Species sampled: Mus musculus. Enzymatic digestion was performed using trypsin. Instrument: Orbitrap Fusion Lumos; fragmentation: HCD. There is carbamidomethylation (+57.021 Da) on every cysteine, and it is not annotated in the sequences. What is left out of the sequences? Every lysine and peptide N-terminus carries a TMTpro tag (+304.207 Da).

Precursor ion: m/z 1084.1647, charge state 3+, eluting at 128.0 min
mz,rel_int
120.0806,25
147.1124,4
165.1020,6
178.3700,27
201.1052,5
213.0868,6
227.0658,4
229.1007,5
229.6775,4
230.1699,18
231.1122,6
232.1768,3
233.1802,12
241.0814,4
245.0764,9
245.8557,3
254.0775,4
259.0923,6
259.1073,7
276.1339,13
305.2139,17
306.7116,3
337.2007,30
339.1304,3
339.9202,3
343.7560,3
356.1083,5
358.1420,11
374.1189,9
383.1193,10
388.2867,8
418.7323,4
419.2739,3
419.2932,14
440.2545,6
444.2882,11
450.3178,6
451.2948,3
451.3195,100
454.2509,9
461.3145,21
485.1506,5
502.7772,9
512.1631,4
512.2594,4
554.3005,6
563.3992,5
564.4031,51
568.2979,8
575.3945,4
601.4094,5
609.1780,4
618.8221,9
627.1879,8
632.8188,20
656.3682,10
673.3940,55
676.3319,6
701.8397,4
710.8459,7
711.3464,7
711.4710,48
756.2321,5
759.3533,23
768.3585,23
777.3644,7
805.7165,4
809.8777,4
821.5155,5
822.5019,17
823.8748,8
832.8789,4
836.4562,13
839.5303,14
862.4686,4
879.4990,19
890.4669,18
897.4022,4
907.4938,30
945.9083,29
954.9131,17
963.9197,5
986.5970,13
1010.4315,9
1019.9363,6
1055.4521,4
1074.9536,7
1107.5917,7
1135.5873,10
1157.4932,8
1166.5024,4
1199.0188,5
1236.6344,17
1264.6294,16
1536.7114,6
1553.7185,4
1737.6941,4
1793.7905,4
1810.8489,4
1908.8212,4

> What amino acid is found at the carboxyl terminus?
Residue: lysine (K).

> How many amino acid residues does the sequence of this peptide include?
Residues: 21.

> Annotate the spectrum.
| m/z | ion |
|---|---|
| 451.3195 | y1 |
| 564.4031 | y2 |
| 711.4710 | y3 |
| 839.5303 | y4 |
| 986.5970 | y5 |
| 461.3145 | b1 |
| 673.3940 | b3 |
| 337.2007 | b3^2+ |
| 836.4562 | b4 |
| 418.7323 | b4^2+ |
| 907.4938 | b5 |
| 454.2509 | b5^2+ |
| 502.7772 | b6^2+ |
| 1135.5873 | b7 |
| 568.2979 | b7^2+ |
| 1264.6294 | b8 |
| 632.8188 | b8^2+ |
| 676.3319 | b9^2+ |
| 821.5155 | y4-H2O |
| 822.5019 | y4-NH3 |
| 1199.0188 | y17-H2O^2+ |
| 656.3682 | b3-NH3 |
| 890.4669 | b5-NH3 |
| 710.8459 | b10-H3PO4^2+ |
| 768.3585 | b11-H3PO4^2+ |
| 832.8789 | b12-H3PO4^2+ |
| 1793.7905 | b13-H3PO4 |
| 897.4022 | b13-H3PO4^2+ |
| 1908.8212 | b14-H3PO4 |
| 954.9131 | b14-H3PO4^2+ |
| 1157.4932 | b17-H3PO4^2+ |
| 879.4990 | a5 |
| 1107.5917 | a7 |
| 1236.6344 | a8 |
| 201.1052 | int PM-CO |
| 213.0868 | int PD |
| 227.0658 | int DE-H2O |
| 229.1007 | int PM |
| 241.0814 | int EE-H2O |
| 245.0764 | int DE |
| 259.0923 | int EE |
| 276.1339 | int FQ |
| 356.1083 | int DEE-H2O |
| 358.1420 | int PME |
| 374.1189 | int DEE |
| 120.0806 | imm(F) |
| 305.2139 | cleaved tag |
| 711.3464 | b10-H3PO4^2+ iso1 |

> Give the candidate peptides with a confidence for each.
#1 RPDYAPMESS[+79.9663]DEEDEEFQFIK (prob. 0.95)

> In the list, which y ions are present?
y1, y2, y3, y4 and y5.

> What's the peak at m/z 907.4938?
The peak at m/z 907.4938 comes from b5, that is, the first 5 residues (RPDYA), charge 1+.